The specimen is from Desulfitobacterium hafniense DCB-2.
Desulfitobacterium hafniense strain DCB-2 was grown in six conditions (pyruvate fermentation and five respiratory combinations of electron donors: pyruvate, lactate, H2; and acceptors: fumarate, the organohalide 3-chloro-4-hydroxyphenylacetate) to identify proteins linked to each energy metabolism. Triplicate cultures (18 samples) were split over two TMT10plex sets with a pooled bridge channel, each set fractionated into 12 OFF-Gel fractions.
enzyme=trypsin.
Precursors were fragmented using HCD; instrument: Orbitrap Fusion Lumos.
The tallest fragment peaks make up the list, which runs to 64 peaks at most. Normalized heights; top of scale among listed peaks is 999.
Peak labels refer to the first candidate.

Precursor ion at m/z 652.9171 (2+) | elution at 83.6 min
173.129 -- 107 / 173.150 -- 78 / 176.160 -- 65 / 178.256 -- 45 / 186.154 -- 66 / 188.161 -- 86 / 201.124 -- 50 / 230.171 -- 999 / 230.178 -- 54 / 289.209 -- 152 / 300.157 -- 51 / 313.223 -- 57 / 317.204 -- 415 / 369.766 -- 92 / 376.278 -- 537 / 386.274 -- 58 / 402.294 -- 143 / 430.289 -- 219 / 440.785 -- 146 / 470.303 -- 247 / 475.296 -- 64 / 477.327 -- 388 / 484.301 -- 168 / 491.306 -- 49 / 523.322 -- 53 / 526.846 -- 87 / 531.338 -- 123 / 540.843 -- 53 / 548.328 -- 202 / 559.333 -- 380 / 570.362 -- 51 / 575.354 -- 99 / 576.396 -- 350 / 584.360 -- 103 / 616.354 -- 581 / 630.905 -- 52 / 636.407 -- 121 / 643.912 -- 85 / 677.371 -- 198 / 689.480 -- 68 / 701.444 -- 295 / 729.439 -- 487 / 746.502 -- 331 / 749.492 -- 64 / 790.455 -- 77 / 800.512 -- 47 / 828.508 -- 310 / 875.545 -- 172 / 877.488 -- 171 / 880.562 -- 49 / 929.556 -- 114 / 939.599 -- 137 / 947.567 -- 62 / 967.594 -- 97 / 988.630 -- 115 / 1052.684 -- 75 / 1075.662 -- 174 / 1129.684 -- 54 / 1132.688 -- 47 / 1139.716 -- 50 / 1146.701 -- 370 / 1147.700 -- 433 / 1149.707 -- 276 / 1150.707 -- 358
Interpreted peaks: y1 at 376.278, y6 at 875.545, y7 at 988.630, b1 at 317.204, b2 at 430.289, b5 at 701.444, b6 at 800.512, b7 at 929.556, a1 at 289.209, a2 at 402.294, p-H2O^2+ at 643.912, cleaved tag at 230.171
Candidate: [+229.1629]-SLGTLVEK[+229.1629] (90%)
PTMs: a TMT 6/10/11-plex tag on the N-terminus and a TMT 6/10/11-plex tag on K8 | Error: +6.1 ppm | Protein: Segregation and condensation protein B (scpB, B8FPL0) | Position in protein: 121-128 | Species: Desulfitobacterium hafniense | Order taken from the database: G3-L5